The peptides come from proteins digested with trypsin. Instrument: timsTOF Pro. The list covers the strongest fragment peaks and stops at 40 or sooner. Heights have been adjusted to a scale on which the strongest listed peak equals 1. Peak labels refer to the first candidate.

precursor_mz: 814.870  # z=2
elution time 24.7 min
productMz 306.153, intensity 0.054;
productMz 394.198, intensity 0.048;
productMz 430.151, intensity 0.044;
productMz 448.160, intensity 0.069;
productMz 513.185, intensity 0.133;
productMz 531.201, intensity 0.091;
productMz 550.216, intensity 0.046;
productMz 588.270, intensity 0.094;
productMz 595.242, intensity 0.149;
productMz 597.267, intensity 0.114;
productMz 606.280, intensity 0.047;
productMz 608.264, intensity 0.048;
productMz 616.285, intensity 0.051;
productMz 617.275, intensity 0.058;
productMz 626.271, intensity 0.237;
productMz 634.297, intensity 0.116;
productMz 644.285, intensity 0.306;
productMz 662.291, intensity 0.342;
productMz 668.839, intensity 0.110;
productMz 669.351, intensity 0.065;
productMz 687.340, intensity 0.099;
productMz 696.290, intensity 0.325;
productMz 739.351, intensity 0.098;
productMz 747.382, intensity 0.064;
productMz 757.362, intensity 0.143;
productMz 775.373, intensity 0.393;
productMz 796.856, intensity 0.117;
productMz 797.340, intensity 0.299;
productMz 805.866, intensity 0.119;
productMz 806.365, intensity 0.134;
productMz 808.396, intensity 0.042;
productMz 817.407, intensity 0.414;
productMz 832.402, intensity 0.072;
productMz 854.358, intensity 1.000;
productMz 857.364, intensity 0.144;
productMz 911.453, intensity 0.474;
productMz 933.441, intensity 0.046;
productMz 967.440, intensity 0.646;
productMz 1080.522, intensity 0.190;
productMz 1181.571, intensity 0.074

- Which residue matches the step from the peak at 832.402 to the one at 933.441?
  Taking the difference yields 101.039, in agreement with threonine (T), residue mass 101.048.

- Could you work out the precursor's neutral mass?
  M = (m/z − 1.00728) × 2 = 1627.725 Da.

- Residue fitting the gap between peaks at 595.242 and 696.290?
  The gap amounts to 101.048; the matching residue is threonine (T) at residue mass 101.048.

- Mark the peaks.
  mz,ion
306.153,y2 +MR
595.242,y5 +SSD
696.290,y6 +T
797.340,y7 +T
854.358,y8 +G
967.440,y9 +L
1080.522,y10 +L
1181.571,y11 +T
448.160,b5
662.291,b7 +TL
775.373,b8 +L
832.402,b9 +G
933.441,b10 +T
430.151,b5-18
531.201,b6-18
644.285,b7-18
757.362,b8-18
634.297,a7
747.382,a8
805.866,parent-18^2+
806.365,parent-18^2+ isotope

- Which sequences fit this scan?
  SGESSTLLGTTSSDMR
Estimated confidence: high, 99%